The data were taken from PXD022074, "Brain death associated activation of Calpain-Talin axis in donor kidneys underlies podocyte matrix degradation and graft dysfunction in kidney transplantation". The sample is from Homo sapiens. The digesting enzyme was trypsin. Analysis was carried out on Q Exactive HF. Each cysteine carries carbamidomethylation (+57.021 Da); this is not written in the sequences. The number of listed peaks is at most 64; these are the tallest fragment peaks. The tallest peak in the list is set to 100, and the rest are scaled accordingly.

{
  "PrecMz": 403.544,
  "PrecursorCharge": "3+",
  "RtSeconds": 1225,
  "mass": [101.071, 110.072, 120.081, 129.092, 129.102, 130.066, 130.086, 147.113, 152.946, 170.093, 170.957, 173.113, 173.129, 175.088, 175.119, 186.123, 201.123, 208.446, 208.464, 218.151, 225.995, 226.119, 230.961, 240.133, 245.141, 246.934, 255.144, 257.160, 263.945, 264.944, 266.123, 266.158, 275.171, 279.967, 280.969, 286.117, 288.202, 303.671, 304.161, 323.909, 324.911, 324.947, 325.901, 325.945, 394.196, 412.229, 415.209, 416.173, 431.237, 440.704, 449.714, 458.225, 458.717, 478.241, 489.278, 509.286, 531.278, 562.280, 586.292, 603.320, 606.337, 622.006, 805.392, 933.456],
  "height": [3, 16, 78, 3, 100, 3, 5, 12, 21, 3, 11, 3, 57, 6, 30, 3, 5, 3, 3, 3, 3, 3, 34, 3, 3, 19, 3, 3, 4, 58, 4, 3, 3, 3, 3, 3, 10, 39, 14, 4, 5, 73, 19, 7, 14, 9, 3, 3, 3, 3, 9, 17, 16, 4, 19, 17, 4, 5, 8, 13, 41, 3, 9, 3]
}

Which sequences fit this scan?
FKQW[Oxidation]NGKER 0.90

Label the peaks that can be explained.
imm Q 101.071, imm F 120.081, y1 175.119, y4 2+ 245.141, y2 304.161, y6-H2O 2+ 394.196, y7-H2O 2+ 458.225, y7-NH3 2+ 458.717, y4 489.278, y8 2+ 531.278, y5-NH3 586.292, y5 603.320, y6 805.392, y7 933.456

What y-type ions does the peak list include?
y1, y2, y4, y5, y6, y7 and y8.

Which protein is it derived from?
Apoptosis-inducing factor 1, mitochondrial (AIFM1, O95831), residues 193 to 201.

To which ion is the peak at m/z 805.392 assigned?
m/z 805.392 = y6; the last 6 residues (WNGKER), charge 1+.